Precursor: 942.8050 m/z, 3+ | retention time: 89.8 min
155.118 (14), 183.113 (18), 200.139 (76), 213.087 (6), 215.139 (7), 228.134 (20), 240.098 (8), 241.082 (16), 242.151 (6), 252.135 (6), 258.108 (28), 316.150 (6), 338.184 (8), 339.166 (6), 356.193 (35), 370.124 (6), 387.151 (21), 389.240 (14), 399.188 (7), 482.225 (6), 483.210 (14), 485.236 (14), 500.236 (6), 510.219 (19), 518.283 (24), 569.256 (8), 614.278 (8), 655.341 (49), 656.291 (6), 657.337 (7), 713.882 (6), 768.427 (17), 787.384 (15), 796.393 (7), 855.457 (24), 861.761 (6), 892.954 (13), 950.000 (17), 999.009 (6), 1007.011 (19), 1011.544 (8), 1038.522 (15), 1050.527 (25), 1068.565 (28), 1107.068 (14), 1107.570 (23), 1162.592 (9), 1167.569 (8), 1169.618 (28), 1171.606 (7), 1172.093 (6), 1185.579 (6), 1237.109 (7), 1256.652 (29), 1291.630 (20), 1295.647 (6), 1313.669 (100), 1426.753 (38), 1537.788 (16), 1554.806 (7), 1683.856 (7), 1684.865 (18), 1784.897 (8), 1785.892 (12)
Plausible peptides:
1) NLQEEISDLTEQLGSTGK(fo)SIHELEK, strong, 90%
Calculated monoisotopic mass: 2825.3931 Da; Share of listed intensity explained: 76%; Backbone bonds with an ion: 20 of 24
Explained peaks: 1313.669 -> y12 | 200.139 -> a2 | 655.341 -> y5 | 1426.753 -> y13 | 356.193 -> b3 | 1256.652 -> y11 | 258.108 -> int QE | 1068.565 -> y9 | 1169.618 -> y10 | 1050.527 -> y19++ | 855.457 -> y7 | 518.283 -> y4 | 1107.570 -> y20++ isotope | 387.151 -> int QEE | 1291.630 -> y23-NH3++ | 228.134 -> b2 | 1007.011 -> y18++ | 768.427 -> y6 | 1537.788 -> y14-NH3 | 485.236 -> b4 | 1107.068 -> y20++ | 389.240 -> y3 | 892.954 -> y16++ | 1785.892 -> y16 isotope | 1162.592 -> y21-H2O++ | 338.184 -> b3-H2O | 1784.897 -> y16 | 614.278 -> b5 | 1011.544 -> y8 | 240.098 -> int QE-H2O | 657.337 -> y12++ | 215.139 -> int LT | 1683.856 -> y15 | 1554.806 -> y14 | 339.166 -> b3-NH3 | 713.882 -> y13++ | 242.151 -> int LQ | 316.150 -> int ISD | 500.236 -> int LQEE

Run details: Taxonomy: Mus musculus. Sample conditions: material: soleus muscle fiber sarcoplasm, laser-microdissected; extract: tryptic digest. The protein sample was treated with trypsin for digestion. The mass spectrometer was Q Exactive.